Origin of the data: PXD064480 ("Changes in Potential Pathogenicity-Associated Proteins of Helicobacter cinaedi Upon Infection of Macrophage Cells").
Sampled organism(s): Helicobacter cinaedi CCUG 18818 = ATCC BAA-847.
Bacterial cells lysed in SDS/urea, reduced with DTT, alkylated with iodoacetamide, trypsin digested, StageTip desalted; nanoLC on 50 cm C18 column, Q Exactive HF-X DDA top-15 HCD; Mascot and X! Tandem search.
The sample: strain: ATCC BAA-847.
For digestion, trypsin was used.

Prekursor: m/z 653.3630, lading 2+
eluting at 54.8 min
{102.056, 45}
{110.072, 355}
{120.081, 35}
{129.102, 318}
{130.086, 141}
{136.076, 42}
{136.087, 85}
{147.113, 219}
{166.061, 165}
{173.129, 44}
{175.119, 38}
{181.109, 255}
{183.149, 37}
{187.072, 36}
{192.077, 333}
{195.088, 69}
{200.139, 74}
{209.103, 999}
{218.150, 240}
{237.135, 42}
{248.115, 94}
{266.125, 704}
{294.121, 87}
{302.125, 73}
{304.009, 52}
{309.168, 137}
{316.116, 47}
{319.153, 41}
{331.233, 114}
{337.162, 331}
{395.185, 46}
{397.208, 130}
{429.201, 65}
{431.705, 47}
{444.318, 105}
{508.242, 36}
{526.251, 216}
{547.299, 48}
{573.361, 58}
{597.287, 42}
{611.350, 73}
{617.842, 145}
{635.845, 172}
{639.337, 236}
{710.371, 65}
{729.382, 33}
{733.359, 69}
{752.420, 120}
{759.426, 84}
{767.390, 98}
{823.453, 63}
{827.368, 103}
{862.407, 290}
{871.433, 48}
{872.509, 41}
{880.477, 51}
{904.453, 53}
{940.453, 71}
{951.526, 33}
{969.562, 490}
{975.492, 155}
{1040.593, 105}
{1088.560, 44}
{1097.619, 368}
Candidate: AHGAPLGEEIIAK [almost certain, 99%]
Elemental formula: C58H96N16O18; Calculated mass: 1304.7089 Da; Intensity explained: 76%; Backbone bonds with an ion: 11 of 12; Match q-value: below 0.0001; Source protein: Transketolase (tktA, A0AAI8MN88); Order not fixed by the main ion series: G7-E8
Peaks accounted for: y1+ 147.113, y2+ 218.150, y3+ 331.233, y4+ 444.318, y5+ 573.361, y7+ 759.426, y8+ 872.509, y9+ 969.562, y10+ 1040.593, y11+ 1097.619, y12++ 617.842, b2+ 209.103, b3+ 266.125, b4+ 337.162, b6+ 547.299, b8+ 733.359, b9+ 862.407, b9++ 431.705, b10+ 975.492, y1-H2O+ 129.102, y1-NH3+ 130.086, y2-H2O+ 200.139, b3-H2O+ 248.115, b4-H2O+ 319.153, a2+ 181.109, a4+ 309.168, internal GE 187.072, internal HG 195.088, internal GEE 316.116, internal PLGE 397.208, internal LGEE 429.201, internal PLGEE 526.251, internal PLGEEI 639.337, immonium E 102.056, immonium H 110.072